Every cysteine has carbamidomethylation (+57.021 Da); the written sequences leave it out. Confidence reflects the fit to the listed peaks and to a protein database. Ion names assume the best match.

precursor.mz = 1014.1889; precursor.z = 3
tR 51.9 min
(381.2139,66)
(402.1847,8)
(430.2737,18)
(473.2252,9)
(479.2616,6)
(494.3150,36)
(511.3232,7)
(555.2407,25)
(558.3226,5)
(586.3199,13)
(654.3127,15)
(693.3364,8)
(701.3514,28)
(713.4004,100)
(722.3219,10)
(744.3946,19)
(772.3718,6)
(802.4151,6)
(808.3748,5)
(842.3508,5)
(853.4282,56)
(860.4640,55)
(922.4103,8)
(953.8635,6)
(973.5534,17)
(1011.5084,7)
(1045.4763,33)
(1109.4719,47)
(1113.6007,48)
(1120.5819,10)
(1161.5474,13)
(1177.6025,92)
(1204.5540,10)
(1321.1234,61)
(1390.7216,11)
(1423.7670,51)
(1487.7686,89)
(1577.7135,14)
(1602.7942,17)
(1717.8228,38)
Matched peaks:
y4 430.2737
y7 +PAD 713.4004
y8 +F 860.4640
y9 +L 973.5534
y10 +M(+15.99) 1120.5819
y11 +G 1177.6025
y13 +NV 1390.7216
y14 +P 1487.7686
y14++ 744.3946
y15 +D 1602.7942
y16 +D 1717.8228
b4 381.2139
b8 853.4282
y11-CH4SO 1113.6007
y14-CH4SO 1423.7670
int PFLLDD 701.3514
Rank 1: (-17.03)-QVVALCQAPFLLDDPNVGM(+15.99)LFPADAIAR (prob. 90%)
Modifications: cyclisation to pyroglutamate on the N-terminus and oxidation on M19; Elemental formula: C137H214N34O40S2; Error: +8.2 ppm; Matched intensity: 66%; Backbone bonds with an ion: 12 of 27; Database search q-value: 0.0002; Species: Arabidopsis thaliana; Neutral mass: 3039.545 Da; Residues whose order the peaks leave open: Q1-A4, L5-A8, P9-L12, N16-V17, P22-D24, A25-R28

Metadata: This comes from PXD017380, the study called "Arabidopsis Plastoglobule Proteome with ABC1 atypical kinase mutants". Organism: Arabidopsis thaliana. Conditions of this sample: strain: Col-0; time: 2.5 weeks growth; medium: soil, 16 hour photoperiod. The digesting enzyme was trypsin. The peptides were measured on Q Exactive.